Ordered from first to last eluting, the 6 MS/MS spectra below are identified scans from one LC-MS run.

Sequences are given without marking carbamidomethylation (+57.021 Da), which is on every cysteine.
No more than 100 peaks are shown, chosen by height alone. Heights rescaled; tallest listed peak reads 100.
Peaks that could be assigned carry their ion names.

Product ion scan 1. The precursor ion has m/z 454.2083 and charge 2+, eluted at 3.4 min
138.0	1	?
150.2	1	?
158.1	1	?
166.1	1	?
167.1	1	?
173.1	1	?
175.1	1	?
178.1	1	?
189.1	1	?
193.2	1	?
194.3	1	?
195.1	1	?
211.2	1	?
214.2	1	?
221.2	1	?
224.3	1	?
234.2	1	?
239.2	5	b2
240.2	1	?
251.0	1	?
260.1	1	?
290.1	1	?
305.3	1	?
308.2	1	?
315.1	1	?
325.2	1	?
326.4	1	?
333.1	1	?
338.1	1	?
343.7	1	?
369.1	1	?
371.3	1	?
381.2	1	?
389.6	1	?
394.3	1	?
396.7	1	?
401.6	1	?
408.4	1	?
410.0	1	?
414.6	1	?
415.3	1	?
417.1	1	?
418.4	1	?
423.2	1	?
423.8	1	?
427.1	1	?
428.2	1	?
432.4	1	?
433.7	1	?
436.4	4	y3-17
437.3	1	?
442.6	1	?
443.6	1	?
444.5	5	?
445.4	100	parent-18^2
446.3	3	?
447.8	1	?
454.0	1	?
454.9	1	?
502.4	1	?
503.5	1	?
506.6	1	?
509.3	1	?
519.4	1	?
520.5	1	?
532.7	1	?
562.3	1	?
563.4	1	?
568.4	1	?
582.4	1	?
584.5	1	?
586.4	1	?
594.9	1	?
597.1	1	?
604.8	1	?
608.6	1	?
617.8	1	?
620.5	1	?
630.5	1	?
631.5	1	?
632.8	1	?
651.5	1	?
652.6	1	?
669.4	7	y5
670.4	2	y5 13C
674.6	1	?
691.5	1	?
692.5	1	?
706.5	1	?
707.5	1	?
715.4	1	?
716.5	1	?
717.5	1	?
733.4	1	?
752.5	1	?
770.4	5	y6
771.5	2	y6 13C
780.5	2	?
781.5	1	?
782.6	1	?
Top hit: HTSEMFR
Probability correct: 90%
Also possible: none

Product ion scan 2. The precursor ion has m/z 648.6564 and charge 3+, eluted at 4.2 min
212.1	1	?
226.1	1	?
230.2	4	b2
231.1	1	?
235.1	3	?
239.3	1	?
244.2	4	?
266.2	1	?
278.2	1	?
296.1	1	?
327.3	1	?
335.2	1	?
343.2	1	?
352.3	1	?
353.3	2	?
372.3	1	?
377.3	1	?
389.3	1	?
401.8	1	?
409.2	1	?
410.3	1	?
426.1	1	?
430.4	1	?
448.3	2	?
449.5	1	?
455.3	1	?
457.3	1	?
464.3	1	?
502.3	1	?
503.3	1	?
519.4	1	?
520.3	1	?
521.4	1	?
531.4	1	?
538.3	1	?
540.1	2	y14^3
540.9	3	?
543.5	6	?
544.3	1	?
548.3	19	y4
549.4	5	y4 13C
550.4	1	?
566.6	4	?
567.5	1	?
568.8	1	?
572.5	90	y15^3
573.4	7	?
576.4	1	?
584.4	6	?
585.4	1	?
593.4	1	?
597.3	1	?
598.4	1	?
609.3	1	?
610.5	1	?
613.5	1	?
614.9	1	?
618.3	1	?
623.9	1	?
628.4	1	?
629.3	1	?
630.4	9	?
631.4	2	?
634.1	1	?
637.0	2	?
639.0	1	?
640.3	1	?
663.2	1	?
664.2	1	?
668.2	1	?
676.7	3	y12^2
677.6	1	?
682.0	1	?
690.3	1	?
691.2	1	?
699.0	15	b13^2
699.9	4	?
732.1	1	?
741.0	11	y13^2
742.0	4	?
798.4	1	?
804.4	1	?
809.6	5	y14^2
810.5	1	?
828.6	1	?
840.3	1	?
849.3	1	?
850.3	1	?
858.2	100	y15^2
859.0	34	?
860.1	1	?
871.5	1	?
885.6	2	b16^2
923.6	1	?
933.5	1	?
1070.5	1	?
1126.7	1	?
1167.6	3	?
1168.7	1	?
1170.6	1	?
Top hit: TKPHEGTGTSERDPYIR
Probability correct: 90%
Also possible: none

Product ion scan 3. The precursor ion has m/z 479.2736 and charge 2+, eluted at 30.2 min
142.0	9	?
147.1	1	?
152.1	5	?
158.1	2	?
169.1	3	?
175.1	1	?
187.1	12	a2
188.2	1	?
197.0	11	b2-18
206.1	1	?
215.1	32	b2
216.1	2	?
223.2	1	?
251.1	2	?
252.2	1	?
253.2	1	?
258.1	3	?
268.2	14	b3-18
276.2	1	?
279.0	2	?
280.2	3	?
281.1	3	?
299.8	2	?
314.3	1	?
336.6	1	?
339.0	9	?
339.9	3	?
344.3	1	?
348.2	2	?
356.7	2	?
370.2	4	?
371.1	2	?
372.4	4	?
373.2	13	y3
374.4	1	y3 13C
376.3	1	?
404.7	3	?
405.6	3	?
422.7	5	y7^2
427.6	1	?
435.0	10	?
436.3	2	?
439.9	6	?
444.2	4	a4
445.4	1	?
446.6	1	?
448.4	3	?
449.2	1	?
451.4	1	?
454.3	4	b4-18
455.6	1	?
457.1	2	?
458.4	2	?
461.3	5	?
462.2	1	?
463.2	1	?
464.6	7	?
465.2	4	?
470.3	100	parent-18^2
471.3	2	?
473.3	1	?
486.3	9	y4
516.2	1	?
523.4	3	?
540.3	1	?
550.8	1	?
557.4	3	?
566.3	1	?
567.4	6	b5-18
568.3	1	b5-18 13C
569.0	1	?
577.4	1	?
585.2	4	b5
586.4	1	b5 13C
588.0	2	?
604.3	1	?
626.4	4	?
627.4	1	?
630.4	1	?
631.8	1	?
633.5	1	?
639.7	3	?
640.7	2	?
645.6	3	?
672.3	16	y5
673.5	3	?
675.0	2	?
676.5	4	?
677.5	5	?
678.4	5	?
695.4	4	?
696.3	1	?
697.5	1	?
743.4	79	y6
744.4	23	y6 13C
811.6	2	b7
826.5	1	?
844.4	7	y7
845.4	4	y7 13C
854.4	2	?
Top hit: LTAWLPEK
Probability correct: 99%
Also possible: none

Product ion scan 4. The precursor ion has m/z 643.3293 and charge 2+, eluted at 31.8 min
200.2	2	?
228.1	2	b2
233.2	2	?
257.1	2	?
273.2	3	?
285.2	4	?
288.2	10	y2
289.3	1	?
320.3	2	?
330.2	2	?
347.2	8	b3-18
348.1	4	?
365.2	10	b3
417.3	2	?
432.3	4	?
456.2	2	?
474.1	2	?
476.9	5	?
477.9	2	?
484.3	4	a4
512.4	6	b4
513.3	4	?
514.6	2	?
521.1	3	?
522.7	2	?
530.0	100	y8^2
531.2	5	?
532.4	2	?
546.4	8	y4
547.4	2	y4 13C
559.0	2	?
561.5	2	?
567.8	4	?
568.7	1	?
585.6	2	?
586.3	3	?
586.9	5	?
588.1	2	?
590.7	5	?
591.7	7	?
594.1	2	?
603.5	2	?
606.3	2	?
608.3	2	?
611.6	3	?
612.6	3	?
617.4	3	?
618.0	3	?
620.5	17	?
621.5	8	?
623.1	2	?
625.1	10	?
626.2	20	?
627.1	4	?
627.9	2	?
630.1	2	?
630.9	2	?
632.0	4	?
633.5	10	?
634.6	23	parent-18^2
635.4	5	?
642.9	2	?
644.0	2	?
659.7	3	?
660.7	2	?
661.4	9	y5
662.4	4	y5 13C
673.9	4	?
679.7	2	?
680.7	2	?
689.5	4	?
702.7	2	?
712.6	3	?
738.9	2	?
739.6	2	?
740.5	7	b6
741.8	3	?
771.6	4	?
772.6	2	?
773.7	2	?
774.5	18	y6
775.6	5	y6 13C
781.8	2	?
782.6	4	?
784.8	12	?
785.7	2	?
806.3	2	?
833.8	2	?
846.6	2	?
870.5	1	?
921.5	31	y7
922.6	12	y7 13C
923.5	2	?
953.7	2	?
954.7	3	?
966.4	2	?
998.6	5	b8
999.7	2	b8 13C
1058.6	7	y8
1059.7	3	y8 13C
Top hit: NLHFIDEELR
Probability correct: 99%
Also possible: none

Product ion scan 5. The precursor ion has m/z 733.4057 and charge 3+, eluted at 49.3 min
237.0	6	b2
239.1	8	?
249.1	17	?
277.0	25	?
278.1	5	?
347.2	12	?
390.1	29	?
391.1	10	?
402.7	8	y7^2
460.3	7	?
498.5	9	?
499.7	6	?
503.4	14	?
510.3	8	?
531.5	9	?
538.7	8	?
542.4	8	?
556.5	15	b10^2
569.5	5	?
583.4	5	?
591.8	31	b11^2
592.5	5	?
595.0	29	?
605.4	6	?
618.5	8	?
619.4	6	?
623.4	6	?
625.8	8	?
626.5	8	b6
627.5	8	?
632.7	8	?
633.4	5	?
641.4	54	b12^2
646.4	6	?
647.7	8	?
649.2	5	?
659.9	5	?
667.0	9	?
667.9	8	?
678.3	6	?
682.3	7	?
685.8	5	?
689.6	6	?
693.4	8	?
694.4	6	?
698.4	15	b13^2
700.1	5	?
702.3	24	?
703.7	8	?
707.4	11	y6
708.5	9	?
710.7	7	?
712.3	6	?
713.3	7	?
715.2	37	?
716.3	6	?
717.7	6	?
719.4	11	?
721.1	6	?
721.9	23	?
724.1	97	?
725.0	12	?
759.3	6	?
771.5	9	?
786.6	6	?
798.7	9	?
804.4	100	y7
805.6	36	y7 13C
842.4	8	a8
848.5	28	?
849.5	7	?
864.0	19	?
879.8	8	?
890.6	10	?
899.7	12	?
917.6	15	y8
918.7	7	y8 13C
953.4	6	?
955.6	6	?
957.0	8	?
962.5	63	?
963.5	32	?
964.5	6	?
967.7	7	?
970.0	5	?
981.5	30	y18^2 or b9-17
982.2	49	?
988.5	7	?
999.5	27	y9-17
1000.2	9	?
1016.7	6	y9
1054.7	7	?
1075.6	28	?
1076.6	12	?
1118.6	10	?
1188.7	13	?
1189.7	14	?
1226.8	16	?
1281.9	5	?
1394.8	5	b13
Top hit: VHGFNAPFQLAVLPPHLQGR
Probability correct: 99%
Also possible: none

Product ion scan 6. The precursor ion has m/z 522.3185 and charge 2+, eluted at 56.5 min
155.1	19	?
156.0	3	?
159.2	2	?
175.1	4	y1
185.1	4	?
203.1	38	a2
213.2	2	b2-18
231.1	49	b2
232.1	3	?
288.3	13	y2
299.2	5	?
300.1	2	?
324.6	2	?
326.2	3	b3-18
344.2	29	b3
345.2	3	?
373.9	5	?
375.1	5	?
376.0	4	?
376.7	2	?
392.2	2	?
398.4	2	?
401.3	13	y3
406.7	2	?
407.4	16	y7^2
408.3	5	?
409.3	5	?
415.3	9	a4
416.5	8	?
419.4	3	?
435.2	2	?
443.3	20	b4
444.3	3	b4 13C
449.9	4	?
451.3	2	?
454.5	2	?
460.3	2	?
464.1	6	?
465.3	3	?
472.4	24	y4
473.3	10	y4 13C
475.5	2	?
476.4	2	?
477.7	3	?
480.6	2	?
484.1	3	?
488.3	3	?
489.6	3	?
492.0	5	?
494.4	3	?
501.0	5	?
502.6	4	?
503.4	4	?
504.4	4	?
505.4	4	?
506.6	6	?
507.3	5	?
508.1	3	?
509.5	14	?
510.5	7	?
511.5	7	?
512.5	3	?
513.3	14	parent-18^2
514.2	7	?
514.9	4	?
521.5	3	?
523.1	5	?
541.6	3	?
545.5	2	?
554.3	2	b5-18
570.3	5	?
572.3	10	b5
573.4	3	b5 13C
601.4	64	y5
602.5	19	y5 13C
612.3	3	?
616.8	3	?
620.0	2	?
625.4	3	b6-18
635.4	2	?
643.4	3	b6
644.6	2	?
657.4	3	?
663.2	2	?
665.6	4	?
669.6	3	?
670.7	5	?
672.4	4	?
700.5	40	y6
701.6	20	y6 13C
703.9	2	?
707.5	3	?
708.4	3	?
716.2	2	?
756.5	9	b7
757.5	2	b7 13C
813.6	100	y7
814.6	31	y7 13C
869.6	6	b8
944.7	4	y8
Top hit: VMLVEALLR
Probability correct: 99%
Also possible: none

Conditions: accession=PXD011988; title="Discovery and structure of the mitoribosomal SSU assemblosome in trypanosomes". Origin (species): Trypanosoma brucei brucei TREU927. The sample: strain: TREU927; material: affinity-purified mitoribosomal small subunit assembly intermediate. The digesting enzyme was trypsin. MS instrument: LTQ Orbitrap Elite. Low-resolution MS/MS; allow 0.5 m/z on fragment masses.